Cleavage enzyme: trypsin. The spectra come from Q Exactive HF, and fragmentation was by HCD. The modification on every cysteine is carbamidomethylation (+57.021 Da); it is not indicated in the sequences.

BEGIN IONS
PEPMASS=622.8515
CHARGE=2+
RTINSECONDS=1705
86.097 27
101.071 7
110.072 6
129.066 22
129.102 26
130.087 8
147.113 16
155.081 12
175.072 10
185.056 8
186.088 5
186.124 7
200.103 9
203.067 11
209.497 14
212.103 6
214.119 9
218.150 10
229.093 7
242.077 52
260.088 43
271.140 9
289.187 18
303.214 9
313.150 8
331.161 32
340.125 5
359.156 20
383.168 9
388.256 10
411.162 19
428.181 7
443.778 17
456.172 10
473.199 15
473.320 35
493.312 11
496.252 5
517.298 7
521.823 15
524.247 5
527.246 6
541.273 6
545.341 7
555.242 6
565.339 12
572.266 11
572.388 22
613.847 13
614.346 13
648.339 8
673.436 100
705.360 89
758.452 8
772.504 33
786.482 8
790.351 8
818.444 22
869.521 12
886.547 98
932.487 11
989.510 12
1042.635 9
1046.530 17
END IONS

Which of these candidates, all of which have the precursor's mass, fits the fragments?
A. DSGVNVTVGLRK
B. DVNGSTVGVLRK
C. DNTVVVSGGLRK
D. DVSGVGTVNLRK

A, which is DSGVNVTVGLRK.

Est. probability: 99%
Annotated peaks: {"imm. L/I": 86.097, "y1-18": 129.102, "y1-17": 130.087, "y1": 147.113, "a2": 175.072, "b2-18": 185.056, "internal-VN-28": 186.124, "b2": 203.067, "internal-VN": 214.119, "b3-18": 242.077, "b3": 260.088, "internal-GVN": 271.140, "y2": 303.214, "a4": 331.161, "b4": 359.156, "y8(2+)": 443.778, "b5-17": 456.172, "b5": 473.199, "y4": 473.320, "y9(2+)": 493.312, "y10(2+)": 521.823, "b6-17": 555.242, "y11(2+)": 565.339, "b6": 572.266, "y5": 572.388, "precursor-18(2+)": 613.847, "precursor-18(2+) 13C": 614.346, "y6": 673.436, "y7": 772.504, "y8-17": 869.521, "y8": 886.547, "y10": 1042.635}